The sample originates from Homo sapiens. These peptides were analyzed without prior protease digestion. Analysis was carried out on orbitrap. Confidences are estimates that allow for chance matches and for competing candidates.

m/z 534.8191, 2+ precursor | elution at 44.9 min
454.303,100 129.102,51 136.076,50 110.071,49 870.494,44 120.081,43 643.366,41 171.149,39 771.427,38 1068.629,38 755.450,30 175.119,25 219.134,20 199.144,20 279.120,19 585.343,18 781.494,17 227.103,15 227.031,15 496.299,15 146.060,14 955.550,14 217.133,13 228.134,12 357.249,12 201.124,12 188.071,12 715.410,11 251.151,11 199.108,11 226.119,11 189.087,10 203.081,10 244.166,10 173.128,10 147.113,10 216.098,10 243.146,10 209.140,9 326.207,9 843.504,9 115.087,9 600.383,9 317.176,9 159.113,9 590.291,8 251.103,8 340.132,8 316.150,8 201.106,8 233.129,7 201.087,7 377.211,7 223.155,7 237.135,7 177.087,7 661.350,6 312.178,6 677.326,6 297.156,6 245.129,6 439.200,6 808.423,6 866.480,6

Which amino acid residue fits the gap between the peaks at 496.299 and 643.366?
Difference 147.067, in line with phenylalanine (F) (residue mass 147.068).

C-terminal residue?
Arginine, R.

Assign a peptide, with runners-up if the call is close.
#1 VVVQFAIHR 0.99

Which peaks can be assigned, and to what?
- 110.071: immonium H
- 870.494: y7
- 120.081: immonium F
- 643.366: y5
- 171.149: a2
- 771.427: y6
- 1068.629: p
- 175.119: y1
- 199.144: b2
- 496.299: y4
- 312.178: y2